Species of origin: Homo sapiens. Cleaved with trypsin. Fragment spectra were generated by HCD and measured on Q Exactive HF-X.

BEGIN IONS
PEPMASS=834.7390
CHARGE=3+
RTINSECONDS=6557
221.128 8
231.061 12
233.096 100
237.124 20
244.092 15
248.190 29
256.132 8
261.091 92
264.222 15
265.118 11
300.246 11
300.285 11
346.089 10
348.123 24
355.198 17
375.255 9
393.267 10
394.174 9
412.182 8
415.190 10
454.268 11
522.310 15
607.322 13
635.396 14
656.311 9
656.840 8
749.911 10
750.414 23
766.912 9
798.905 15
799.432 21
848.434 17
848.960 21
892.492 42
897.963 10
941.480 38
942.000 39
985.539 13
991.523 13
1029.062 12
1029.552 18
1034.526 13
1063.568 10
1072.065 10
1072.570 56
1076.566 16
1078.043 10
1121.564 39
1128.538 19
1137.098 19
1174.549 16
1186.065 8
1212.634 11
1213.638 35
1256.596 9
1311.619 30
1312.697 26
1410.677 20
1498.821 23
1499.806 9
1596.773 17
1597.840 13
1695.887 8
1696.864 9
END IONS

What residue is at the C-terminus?
Lysine, symbol K.

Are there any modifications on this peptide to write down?
Yes. Modification(s): phosphorylation on S21 and a SILAC label on K23.

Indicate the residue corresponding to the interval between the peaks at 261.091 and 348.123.
The difference is 87.032, which corresponds to serine (S), residue mass 87.032.

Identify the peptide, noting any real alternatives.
{"MESSSVSVVSVVHDTSTELLS(ph)PK(+4)": "good"}

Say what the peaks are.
[(233.096, "a2"), (261.091, "b2"), (1072.570, "y21-98^2+"), (892.492, "y17-98^2+"), (1121.564, "y21^2+"), (941.480, "y17^2+"), (1213.638, "y11-98"), (1311.619, "y11"), (248.190, "y2"), (1312.697, "y12-98"), (348.123, "b3"), (1498.821, "y14-98"), (799.432, "y15-98^2+"), (848.960, "y16-98^2+"), (1410.677, "y12"), (1137.098, "y22-98^2+"), (1596.773, "y14"), (848.434, "y15^2+"), (1076.566, "y10-98"), (1174.549, "y10"), (798.905, "y14^2+"), (985.539, "y19-98^2+"), (1034.526, "y19^2+"), (607.322, "y11-98^2+"), (1029.062, "y20-98^2+"), (749.911, "y14-98^2+"), (897.963, "y16^2+"), (1078.043, "y20^2+"), (415.190, "y3"), (394.174, "internal-LLS(ph)"), (656.311, "y11^2+"), (1186.065, "y22^2+"), (256.132, "y4-17^2+")]

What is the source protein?
Zinc finger MYM-type protein 1 (ZMYM1, Q5SVZ6), residues 316 to 338.

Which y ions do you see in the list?
y2, y3, y10, y11, y12, y14, y15, y16, y17, y19, y20, y21 and y22.

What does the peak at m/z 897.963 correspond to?
m/z 897.963 is labelled y16^2+, which refers to the last 16 residues (VVSVVHDTSTELLSPK), charge 2+.

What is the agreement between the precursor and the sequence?
With a calculated m/z of 834.7376, the error comes to +1.7 ppm.